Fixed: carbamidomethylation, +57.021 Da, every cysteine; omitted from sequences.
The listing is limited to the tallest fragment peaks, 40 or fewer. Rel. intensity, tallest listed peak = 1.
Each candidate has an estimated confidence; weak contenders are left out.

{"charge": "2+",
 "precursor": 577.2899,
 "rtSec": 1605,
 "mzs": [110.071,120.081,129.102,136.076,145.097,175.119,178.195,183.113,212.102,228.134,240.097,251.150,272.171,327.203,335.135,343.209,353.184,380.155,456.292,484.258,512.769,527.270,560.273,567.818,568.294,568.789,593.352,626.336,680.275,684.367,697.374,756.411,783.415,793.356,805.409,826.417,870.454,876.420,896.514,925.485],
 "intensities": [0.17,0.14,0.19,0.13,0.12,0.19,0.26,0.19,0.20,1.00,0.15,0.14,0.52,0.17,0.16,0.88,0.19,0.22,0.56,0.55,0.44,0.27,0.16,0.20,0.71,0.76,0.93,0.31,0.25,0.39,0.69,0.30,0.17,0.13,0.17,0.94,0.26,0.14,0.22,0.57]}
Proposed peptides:
1. EGPNYHIAPR - very strong, 99%
Modified residues: none; Elemental formula: C51H76N16O15; Mass error: -2.0 ppm; Backbone bonds with an ion: 9 of 9; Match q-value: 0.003; Neutral mass: 1152.565 Da; Residues whose order the peaks leave open: none
Annotated peaks: {"y1": 175.119, "y2": 272.171, "y3": 343.209, "y4": 456.292, "y5": 593.352, "y6": 756.411, "y7": 870.454, "y8^2": 484.258, "y9^2": 512.769, "b4-18": 380.155, "b6-18": 680.275, "b7-18": 793.356, "internal-PN": 212.102, "internal-HI": 251.150, "H immonium": 110.071, "Y immonium": 136.076}

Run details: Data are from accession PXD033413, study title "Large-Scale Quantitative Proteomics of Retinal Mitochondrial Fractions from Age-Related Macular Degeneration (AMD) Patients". This one is from Homo sapiens. The sample: material: retinal pigment epithelium, organelle-enriched fraction; clinical group: early AMD (Minnesota Grading System stage 2). Enzymatic digestion was performed using trypsin. Acquisition was done on Orbitrap Fusion Lumos.